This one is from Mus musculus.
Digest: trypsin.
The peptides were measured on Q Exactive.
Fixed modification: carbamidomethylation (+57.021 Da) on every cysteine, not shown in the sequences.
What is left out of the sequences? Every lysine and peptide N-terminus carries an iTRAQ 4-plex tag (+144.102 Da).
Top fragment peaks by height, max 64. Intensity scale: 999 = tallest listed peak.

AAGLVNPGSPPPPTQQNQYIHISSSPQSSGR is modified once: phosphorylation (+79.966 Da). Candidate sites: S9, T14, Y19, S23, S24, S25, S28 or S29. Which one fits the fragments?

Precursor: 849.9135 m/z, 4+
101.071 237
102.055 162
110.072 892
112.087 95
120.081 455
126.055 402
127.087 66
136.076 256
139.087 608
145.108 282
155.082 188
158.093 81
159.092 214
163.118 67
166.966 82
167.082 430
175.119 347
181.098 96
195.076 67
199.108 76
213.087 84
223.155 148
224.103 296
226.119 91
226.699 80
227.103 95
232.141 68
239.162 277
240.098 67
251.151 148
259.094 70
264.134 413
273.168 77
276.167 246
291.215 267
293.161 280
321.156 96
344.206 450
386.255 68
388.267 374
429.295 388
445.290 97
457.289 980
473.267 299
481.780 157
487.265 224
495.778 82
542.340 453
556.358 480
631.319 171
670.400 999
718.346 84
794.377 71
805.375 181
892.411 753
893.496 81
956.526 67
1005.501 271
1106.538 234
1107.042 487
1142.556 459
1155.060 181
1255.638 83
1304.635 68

The ion evidence from y20++ at 1106.538 and y21++ at 1155.060 matches a modified S9 and not a modification on T14. The assignment to S9 agrees with y20++ at 1106.538 and y21++ at 1155.060, while the assignment to Y19 does not. Modification at S9 explains y9+ at 892.411, y10+ at 1005.501 and y11+ at 1142.556; modification at S23 does not. Position of the modification: S9. Written out: AAGLVNPGS[+79.9663]PPPPTQQNQYIHISSSPQSSGR.

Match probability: 0.98
Peaks accounted for:
- b6+, 670.400
- b4+, 457.289
- immonium H, 110.072
- y9+, 892.411
- y20++ 13C, 1107.042
- b5+, 556.358
- y11+, 1142.556
- b3+, 344.206
- a4+, 429.295
- y1+, 175.119
- whole tag, 145.108
- y10+, 1005.501
- immonium Y, 136.076
- immonium Q, 101.071
- y20++, 1106.538
- internal-PG, 155.082
- y8+, 805.375
- y21++, 1155.060
- y6+, 631.319
- internal-IH, 251.151
- internal-IH-CO, 223.155
- internal-PT-H2O, 181.098
- immonium R-NH3, 112.087
- internal-PQ, 226.119
- y7+, 718.346
- y12+, 1255.638
- b9-H3PO4+, 893.496
- y1-NH3+, 158.093
- internal-PT, 199.108
- y2+, 232.141
- internal-PG-CO, 127.087